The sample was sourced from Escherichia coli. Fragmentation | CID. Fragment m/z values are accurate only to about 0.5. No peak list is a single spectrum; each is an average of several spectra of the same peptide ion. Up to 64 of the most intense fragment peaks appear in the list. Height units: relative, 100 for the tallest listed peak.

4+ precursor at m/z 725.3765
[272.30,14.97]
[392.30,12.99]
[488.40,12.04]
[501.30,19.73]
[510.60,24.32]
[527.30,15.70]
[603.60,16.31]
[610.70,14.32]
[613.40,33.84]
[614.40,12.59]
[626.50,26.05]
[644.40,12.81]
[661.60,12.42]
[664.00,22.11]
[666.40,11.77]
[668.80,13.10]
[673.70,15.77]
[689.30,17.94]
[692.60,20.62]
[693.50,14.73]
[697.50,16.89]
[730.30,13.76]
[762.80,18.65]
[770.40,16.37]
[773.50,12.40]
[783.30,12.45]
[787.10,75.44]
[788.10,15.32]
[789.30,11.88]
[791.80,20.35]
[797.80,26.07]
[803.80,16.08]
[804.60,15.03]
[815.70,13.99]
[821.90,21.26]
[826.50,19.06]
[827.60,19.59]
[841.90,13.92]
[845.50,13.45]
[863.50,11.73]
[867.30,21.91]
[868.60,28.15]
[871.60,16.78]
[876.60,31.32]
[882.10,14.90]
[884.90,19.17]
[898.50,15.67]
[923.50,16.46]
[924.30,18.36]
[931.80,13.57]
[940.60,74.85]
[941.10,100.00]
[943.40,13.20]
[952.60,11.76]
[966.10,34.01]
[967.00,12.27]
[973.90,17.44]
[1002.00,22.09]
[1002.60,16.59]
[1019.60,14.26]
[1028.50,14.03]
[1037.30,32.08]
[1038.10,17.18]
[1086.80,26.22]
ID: DYLVVATTRPETLLGDTGVAVNPEDPR (confident, 99%)
PTMs: none | Monoisotopic mass: 2897.4771 Da | Backbone bonds with an ion: 12 of 26 | Species: Escherichia coli | Order taken from the database: D1-L3, V4-A6, P10-E11, T12-L14, D16-T17, G18-A20, P23-D25, P26-R27
Fragment assignments: 272.30 y(2), 392.30 b(3), 510.60 b(9)++, 613.40 y(5), 614.40 y(5) iso1, 661.60 b(6), 664.00 y(13)++, 787.10 b(14)++, 815.70 b(15)++, 826.50 y(7), 827.60 y(16)++, 845.50 b(8)-H2O, 863.50 b(8), 923.50 b(17)++, 940.60 y(18)++, 1002.60 b(9)-NH3, 1019.60 b(9), 1037.30 b(20)++, 1086.80 b(21)++